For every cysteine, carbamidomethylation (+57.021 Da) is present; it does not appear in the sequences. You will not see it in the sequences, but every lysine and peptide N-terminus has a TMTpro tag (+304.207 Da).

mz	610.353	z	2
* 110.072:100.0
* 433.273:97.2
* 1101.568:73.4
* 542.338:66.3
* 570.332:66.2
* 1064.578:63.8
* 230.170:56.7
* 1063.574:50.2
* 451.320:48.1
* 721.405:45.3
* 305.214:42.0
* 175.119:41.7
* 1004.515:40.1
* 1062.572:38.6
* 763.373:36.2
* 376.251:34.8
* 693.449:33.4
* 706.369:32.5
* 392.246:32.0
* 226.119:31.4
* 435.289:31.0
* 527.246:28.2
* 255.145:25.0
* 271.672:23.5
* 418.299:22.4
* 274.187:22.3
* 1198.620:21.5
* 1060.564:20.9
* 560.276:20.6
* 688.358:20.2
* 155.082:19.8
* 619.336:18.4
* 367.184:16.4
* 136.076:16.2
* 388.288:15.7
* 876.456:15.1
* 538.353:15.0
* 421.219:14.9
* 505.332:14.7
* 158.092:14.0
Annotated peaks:
| m/z | ion |
|---|---|
| 175.119 | y1 +R |
| 560.276 | y5 |
| 418.299 | b1 +L |
| 158.092 | y1-NH3 |
| 255.145 | y2-NH3 |
| 305.214 | tag ion |
Call: LLESNSPR
ID confidence: 90%
Mods: only the fixed ones
Chemical formula: C46[13C]7H91N13[15N]2O17
Calculated mass: 1218.6893 Da
Share of listed intensity explained: 12%
Bonds covered: 3 of 7
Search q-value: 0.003

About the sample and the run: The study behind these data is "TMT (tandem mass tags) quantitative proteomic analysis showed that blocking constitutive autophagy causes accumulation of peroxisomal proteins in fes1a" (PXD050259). The origin of the sample is Arabidopsis thaliana. Protein digestion was performed with trypsin. Recorded with HCD fragmentation (instrument: Q Exactive HF).